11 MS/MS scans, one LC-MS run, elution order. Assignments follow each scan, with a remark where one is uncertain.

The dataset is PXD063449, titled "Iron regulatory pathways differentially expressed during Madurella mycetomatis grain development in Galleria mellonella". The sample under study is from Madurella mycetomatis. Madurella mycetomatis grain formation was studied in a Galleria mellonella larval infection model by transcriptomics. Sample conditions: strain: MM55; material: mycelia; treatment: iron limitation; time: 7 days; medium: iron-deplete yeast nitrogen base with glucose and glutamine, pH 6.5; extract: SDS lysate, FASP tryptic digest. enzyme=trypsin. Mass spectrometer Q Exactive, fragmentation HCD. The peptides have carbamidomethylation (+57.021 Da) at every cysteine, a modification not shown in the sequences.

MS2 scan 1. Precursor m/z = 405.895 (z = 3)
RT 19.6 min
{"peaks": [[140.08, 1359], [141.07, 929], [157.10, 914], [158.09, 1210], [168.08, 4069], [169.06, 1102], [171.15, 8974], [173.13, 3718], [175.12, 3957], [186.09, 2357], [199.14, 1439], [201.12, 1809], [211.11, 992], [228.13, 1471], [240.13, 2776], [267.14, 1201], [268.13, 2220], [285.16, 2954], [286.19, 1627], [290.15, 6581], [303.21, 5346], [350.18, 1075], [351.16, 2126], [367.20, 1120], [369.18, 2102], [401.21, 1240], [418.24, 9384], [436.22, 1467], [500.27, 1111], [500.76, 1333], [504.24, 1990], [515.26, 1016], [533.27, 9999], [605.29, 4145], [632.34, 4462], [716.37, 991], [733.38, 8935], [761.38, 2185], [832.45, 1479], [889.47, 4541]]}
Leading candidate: VVQGVTVDDRK (confident)
Molecular formula: C51H90N16O18; Calculated monoisotopic mass: 1214.6619 Da; Bonds covered: 8 of 10; Precursor neutral mass: 1214.663 Da
Matched peaks:
533.27 → y4
418.24 → y3
171.15 → a2
733.38 → y6
303.21 → y2
889.47 → y8
632.34 → y5
173.13 → internal VT-CO
285.16 → internal VQG
186.09 → internal QG
201.12 → internal VT
286.19 → y2-NH3
832.45 → y7
228.13 → internal VQ
199.14 → b2
500.76 → y9-NH3++
401.21 → y3-NH3
158.09 → internal QG-CO
367.20 → y6++
500.27 → y9-H2O++
515.26 → y4-H2O
157.10 → internal GV

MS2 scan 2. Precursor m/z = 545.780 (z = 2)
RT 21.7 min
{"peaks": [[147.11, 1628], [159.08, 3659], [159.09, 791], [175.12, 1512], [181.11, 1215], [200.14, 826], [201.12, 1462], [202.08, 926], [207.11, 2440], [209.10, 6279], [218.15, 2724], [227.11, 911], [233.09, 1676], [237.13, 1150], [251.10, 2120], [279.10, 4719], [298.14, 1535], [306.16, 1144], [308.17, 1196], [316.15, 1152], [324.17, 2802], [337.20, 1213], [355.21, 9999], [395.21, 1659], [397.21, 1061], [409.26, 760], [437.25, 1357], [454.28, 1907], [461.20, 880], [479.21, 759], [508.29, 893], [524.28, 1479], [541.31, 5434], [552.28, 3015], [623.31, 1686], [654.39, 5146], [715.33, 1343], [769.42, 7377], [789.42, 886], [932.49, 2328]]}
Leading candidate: SAYDLSVHAK (confident)
Molecular formula: C48H75N13O16; Calculated monoisotopic mass: 1089.5455 Da; Bonds covered: 8 of 9; Precursor neutral mass: 1089.545 Da
Matched peaks:
355.21 → y3
769.42 → y7
209.10 → internal HA
541.31 → y5
654.39 → y6
279.10 → internal YD
159.08 → b2
324.17 → internal SVH
218.15 → y2
932.49 → y8
251.10 → internal YD-CO
454.28 → y4
395.21 → internal SVHA
147.11 → y1
298.14 → internal DLS-H2O
524.28 → y5-NH3
201.12 → y2-NH3
437.25 → y4-NH3
181.11 → internal HA-CO
337.20 → y3-H2O
308.17 → internal VHA
316.15 → internal DLS
237.13 → internal VH
306.16 → internal SVH-H2O
200.14 → y2-H2O
479.21 → internal YDLS

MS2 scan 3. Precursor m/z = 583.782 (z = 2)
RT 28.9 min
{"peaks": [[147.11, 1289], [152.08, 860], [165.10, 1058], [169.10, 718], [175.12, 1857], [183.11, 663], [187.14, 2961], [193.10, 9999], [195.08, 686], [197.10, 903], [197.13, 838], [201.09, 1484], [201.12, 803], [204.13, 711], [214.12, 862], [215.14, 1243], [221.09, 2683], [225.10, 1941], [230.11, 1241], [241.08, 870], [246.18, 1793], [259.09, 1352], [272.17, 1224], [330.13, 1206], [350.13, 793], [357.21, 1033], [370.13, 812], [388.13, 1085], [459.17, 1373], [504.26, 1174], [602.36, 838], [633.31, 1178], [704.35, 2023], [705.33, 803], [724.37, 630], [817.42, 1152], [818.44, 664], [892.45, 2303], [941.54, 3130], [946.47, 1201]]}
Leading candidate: GYELAEEEVK (confident)
Molecular formula: C51H79N11O20; Calculated monoisotopic mass: 1165.5503 Da; Bonds covered: 7 of 9; Precursor neutral mass: 1165.549 Da
Matched peaks:
193.10 → a2
221.09 → b2
704.35 → y6
246.18 → y2
201.09 → internal AE
459.17 → internal AEEE
259.09 → internal EE
147.11 → y1
330.13 → internal AEE
946.47 → y8
633.31 → y5
504.26 → y4
817.42 → y7
388.13 → internal EEE
357.21 → y3-H2O
241.08 → internal EE-H2O
370.13 → internal EEE-H2O
350.13 → b3

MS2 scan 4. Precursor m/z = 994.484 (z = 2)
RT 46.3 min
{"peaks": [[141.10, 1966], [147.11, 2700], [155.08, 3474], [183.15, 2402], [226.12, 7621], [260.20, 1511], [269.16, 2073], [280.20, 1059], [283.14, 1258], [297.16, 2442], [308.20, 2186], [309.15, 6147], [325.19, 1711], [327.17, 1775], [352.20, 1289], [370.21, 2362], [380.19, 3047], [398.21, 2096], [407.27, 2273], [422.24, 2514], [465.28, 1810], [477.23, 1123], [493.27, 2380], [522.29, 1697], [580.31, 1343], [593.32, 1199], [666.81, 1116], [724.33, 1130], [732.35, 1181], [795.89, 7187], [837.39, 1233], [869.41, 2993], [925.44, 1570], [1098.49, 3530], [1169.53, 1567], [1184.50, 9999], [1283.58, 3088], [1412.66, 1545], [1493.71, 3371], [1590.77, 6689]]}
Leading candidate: APGATPPINASSSDEADFIK (confident)
Molecular formula: C86H134N22O32; Calculated monoisotopic mass: 1986.9535 Da; Bonds covered: 13 of 19; Precursor neutral mass: 1986.953 Da
Matched peaks:
226.12 → b3
795.89 → y15++
1590.77 → y15
1098.49 → y10
155.08 → internal PG
1493.71 → y14
1283.58 → y12
380.19 → b5-H2O
147.11 → y1
422.24 → internal PPIN
297.16 → b4
493.27 → internal PPINA
370.21 → a5
407.27 → y3
308.20 → internal PPI
398.21 → b5
269.16 → a4
141.10 → a2
327.17 → internal PGAT
325.19 → internal PIN
522.29 → y4
1169.53 → y11
260.20 → y2
580.31 → internal PPINAS
837.39 → y7
593.32 → y5

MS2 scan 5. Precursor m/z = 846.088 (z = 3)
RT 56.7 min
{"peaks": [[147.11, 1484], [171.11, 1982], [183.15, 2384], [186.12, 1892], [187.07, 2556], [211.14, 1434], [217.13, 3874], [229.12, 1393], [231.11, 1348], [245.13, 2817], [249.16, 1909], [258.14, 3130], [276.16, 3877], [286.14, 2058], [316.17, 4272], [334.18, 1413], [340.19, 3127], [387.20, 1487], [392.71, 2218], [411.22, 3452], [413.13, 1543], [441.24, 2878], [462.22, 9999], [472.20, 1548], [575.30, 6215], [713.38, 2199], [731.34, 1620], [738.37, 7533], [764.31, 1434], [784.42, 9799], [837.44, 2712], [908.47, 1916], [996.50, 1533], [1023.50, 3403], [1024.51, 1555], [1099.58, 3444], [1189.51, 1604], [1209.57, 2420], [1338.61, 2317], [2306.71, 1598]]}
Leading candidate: STGKPIEAPFAVEDADAVYIGEEK (confident)
Molecular formula: C113H174N26O40; Calculated monoisotopic mass: 2535.2381 Da; Bonds covered: 14 of 23; Precursor neutral mass: 2535.242 Da
Matched peaks:
462.22 → y4
784.42 → b8
738.37 → y6
575.30 → y5
316.17 → internal APF
276.16 → y2
217.13 → internal PF-CO
411.22 → internal PIEA
1099.58 → b11
1023.50 → y9
258.14 → y2-H2O
340.19 → internal PIE
441.24 → b9++
245.13 → internal PF
837.44 → y7
187.07 → internal DA
1209.57 → y11
183.15 → internal PI-CO
1338.61 → y12
392.71 → b8++
713.38 → b7
286.14 → internal DAV
171.11 → internal AV
908.47 → y8
186.12 → internal GK
147.11 → y1
211.14 → internal PI
334.18 → internal AVY
229.12 → internal VE

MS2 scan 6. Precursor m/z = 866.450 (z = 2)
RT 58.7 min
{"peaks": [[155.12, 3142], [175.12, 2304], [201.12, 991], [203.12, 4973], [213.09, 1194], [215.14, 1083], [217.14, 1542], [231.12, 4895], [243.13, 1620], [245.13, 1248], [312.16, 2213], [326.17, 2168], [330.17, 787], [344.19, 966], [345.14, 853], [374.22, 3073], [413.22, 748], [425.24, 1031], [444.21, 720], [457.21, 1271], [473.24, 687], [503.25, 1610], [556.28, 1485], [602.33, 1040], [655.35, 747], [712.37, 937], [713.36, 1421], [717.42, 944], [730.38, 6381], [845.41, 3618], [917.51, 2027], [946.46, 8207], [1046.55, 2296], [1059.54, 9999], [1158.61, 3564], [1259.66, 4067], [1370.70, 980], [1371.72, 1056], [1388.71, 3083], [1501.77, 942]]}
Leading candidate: VMIETVITDQVEAQR (confident)
Molecular formula: C73H126N20O26S; Calculated monoisotopic mass: 1730.8873 Da; Bonds covered: 11 of 14; Precursor neutral mass: 1730.885 Da
Matched peaks:
1059.54 → y9
946.46 → y8
730.38 → y6
203.12 → a2
231.12 → b2
1259.66 → y11
845.41 → y7
1158.61 → y10
374.22 → y3
175.12 → y1
312.16 → internal ETV-H2O
243.13 → internal IE
503.25 → y4
217.14 → internal MI-CO
556.28 → b5-H2O
713.36 → y6-NH3
245.13 → internal MI
215.14 → internal IT
602.33 → y5
201.12 → internal TV
712.37 → y6-H2O
345.14 → internal TDQ
330.17 → internal ETV
655.35 → b6-H2O
444.21 → internal TDQV
473.24 → b4

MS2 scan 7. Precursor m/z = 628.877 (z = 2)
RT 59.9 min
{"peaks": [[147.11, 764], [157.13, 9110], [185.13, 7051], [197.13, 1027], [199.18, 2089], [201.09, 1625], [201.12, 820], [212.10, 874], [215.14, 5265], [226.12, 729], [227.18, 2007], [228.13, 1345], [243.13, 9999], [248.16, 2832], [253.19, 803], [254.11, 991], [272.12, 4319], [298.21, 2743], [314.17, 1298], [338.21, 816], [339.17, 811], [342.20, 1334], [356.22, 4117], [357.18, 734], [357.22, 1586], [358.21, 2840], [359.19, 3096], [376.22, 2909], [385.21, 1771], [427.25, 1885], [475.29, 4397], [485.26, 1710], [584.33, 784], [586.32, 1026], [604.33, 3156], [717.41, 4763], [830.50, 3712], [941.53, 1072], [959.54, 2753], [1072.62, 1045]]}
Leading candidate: AIIEILEVQTK (confident)
Molecular formula: C57H101N13O18; Calculated monoisotopic mass: 1255.7388 Da; Bonds covered: 9 of 10; Precursor neutral mass: 1255.739 Da
Matched peaks:
243.13 → internal IE
157.13 → a2
185.13 → b2
215.14 → internal IE-CO
717.41 → y6
475.29 → y4
356.22 → internal IIE
830.50 → y7
604.33 → y5
359.19 → y3-NH3
376.22 → y3
358.21 → y3-H2O
248.16 → y2
959.54 → y8
298.21 → b3
199.18 → internal II-CO
227.18 → internal II
427.25 → b4
485.26 → internal EILE
228.13 → internal VQ
342.20 → internal LEV
941.53 → y8-H2O
1072.62 → y9
586.32 → y5-H2O
338.21 → internal IIE-H2O
339.17 → internal EVQ-H2O
147.11 → y1
357.18 → internal EVQ

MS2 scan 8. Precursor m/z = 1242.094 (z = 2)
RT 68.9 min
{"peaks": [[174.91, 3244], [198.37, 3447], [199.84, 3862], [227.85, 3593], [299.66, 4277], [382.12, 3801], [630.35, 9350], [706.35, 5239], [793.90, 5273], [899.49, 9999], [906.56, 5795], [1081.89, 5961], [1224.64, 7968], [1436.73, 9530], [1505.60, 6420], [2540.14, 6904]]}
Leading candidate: IEGFSSDDPVPDPLDAPTPTDVAK (possible)
Precursor neutral mass: 2482.173 Da
Matched peaks:
899.49 → y9
1436.73 → y14
630.35 → y6
1224.64 → y12

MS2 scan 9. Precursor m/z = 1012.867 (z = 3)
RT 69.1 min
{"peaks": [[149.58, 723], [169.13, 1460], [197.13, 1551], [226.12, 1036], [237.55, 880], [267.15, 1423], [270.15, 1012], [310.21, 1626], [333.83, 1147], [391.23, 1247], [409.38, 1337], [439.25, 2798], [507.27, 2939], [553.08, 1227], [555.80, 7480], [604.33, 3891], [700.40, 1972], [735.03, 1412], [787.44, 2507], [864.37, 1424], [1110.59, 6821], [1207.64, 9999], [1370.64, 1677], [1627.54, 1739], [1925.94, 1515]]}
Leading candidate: FFPVLEPQKLEDGTVEPPPESNQGILR (possible)
Precursor neutral mass: 3035.579 Da
Matched peaks:
1207.64 → y11
555.80 → y10++
1110.59 → y10
604.33 → y11++
507.27 → y9++
439.25 → internal PVLE
787.44 → y7
700.40 → y6
310.21 → internal PVL
197.13 → internal PV
169.13 → internal PV-CO
267.15 → a2
226.12 → internal PQ

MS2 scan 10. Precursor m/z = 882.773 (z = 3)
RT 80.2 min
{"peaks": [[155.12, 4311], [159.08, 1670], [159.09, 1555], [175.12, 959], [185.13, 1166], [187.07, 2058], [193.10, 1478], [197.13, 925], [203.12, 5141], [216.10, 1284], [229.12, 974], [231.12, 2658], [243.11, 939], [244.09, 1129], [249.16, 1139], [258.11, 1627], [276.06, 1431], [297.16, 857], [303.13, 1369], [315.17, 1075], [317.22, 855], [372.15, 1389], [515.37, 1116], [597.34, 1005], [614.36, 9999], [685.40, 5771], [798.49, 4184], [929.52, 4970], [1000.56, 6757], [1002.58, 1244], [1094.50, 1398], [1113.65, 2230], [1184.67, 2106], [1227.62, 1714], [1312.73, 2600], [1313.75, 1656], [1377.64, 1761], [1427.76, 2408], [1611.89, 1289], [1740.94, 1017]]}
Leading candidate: VMTNSMNQEALDQALAMLAPVRDK (confident)
Molecular formula: C110H188N32O37S3; Calculated monoisotopic mass: 2645.2975 Da; Bonds covered: 12 of 23; Precursor neutral mass: 2645.297 Da
Matched peaks:
614.36 → y5
1000.56 → y9
685.40 → y6
203.12 → a2
929.52 → y8
798.49 → y7
231.12 → b2
1312.73 → y12
1427.76 → y13
1113.65 → y10
1184.67 → y11
258.11 → internal QE
372.15 → internal NQE
303.13 → internal TNS
1611.89 → y15
216.10 → internal TN
185.13 → internal AL
244.09 → internal DQ
1740.94 → y16
597.34 → y5-NH3
229.12 → internal LD
243.11 → internal NQ
197.13 → internal PV

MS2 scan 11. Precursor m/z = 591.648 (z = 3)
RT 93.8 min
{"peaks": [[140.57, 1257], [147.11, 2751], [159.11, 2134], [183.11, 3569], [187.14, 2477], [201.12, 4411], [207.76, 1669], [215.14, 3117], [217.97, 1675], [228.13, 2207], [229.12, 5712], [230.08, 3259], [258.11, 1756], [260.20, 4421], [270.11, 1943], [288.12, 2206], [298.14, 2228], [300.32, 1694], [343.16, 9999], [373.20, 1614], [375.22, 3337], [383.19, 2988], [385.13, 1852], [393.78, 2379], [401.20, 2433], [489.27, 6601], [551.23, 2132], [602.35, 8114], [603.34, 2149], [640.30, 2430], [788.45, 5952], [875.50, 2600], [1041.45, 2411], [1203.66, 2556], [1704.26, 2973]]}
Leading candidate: LDATLNDLESVINDLK (confident)
Molecular formula: C76H129N19O29; Calculated monoisotopic mass: 1771.9204 Da; Bonds covered: 8 of 15; Precursor neutral mass: 1771.922 Da
Matched peaks:
343.16 → internal LND
602.35 → y5
489.27 → y4
788.45 → y7
229.12 → b2
260.20 → y2
201.12 → a2
375.22 → y3
230.08 → internal ND
215.14 → internal TL
383.19 → b4-H2O
147.11 → y1
187.14 → internal TL-CO
401.20 → b4
228.13 → internal LN
288.12 → internal DAT
270.11 → internal DAT-H2O